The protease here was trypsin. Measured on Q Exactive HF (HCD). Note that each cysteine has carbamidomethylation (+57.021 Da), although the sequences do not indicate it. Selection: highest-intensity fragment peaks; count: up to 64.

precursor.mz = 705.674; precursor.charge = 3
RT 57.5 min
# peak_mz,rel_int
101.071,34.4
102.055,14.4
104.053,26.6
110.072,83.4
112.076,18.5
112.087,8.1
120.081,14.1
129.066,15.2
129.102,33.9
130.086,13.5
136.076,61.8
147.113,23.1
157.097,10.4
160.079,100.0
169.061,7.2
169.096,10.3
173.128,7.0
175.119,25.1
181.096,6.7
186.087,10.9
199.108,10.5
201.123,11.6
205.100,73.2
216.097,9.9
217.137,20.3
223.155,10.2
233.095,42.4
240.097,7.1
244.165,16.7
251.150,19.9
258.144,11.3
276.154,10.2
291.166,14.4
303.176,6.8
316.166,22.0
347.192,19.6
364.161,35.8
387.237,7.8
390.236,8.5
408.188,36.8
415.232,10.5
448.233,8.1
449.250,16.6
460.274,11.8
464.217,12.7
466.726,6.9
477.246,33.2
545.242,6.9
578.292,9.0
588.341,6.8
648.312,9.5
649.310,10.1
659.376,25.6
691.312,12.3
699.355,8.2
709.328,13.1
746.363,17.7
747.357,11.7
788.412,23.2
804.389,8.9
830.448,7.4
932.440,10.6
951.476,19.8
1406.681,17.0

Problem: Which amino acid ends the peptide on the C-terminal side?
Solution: Lysine, i.e. K.

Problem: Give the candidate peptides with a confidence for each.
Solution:
- MTPEHLPTEQYEAQLAEK | 99%

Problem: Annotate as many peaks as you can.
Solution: 101.071 (Q immonium), 102.055 (E immonium), 104.053 (M immonium), 110.072 (H immonium), 129.102 (y1-H2O), 130.086 (y1-NH3), 136.076 (Y immonium), 147.113 (y1), 205.100 (a2), 233.095 (b2), 258.144 (y2-H2O), 276.154 (y2), 347.192 (y3), 364.161 (internal PEH), 449.250 (internal HLPT), 460.274 (y4), 477.246 (internal PEHL), 588.341 (y5), 659.376 (y6), 691.312 (b6-H2O), 709.328 (b6), 788.412 (y7), 951.476 (y8), 1406.681 (y12)

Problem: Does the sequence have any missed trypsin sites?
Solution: No site was missed.

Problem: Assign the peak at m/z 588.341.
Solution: m/z 588.341 represents y5, namely the last 5 residues (QLAEK), charge 1+.

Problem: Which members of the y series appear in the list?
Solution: y1, y2, y3, y4, y5, y6, y7, y8 and y12.

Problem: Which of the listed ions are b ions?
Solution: b2 and b6.